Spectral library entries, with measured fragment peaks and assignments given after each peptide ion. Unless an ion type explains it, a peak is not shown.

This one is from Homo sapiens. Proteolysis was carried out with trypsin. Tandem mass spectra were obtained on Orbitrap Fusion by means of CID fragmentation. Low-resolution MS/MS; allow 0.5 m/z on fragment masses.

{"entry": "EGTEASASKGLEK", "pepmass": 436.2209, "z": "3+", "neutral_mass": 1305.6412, "ions": [[331.31,9,"y6 2+"],[374.32,23,"y11 3+"],[399.14,8,"b4-H2O"],[410.44,54,"y8 2+"],[446.04,100,"y9 2+ or y4"],[510.39,15,"y10 2+"]]}
Assignment confidence: 0.99